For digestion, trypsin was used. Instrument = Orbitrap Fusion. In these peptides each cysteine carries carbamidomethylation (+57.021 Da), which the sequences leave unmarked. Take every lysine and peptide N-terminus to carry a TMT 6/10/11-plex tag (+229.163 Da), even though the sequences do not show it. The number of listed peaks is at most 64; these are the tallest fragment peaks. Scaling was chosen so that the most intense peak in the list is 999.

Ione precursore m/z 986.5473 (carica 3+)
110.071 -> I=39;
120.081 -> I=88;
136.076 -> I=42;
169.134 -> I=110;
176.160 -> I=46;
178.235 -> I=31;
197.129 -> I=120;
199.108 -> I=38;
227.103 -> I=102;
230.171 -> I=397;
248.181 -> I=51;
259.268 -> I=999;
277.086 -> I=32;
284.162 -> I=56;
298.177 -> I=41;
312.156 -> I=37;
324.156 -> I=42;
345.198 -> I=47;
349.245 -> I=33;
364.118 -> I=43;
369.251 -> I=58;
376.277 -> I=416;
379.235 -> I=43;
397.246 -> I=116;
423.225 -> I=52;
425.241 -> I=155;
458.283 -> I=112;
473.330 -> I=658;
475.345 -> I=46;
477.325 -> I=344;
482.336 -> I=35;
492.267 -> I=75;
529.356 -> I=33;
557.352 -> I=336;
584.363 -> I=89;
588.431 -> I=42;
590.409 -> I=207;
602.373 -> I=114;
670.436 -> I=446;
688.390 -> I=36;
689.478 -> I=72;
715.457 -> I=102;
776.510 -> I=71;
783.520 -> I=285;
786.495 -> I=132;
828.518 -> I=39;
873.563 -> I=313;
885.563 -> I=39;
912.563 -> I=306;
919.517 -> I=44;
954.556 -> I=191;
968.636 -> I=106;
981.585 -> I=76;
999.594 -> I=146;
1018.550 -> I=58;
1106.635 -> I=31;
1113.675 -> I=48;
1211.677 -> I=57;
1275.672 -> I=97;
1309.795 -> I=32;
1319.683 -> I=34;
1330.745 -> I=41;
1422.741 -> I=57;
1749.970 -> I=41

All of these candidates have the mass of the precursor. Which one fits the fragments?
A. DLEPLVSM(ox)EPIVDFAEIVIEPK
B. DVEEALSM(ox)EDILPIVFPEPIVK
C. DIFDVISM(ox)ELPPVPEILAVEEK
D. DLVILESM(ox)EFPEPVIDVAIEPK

Option D, DLVILESM(ox)EFPEPVIDVAIEPK. Matched ions (b and y): 6 for A, 4 for B, 3 for C and 17 for D.

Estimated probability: 0.99
Matched peaks: y2 = 473.33 | b4 = 670.44 | y1 = 376.28 | cleaved tag = 230.17 | b3 = 557.35 | b6 = 912.56 | b5 = 783.52 | int(PVID) = 425.24 | b7 = 999.59 | y5 = 786.50 | int(PV) = 197.13 | y3 = 602.37 | b2 = 458.28 | int(PV-CO) = 169.13 | int(PE) = 227.10 | y4 = 715.46 | b9 = 1275.67 | y3-H2O = 584.36 | F immonium = 120.08 | b7-H2O = 981.59 | b9-CH4SO = 1211.68 | b10 = 1422.74 | int(PEPV) = 423.23 | y8 = 1113.68 | b1 = 345.20 | int(ESM(ox)) = 364.12 | int(PEP) = 324.16 | y6 = 885.56 | int(PE-CO) = 199.11 | a3 = 529.36 | y10 = 1309.80 | int(M(ox)E) = 277.09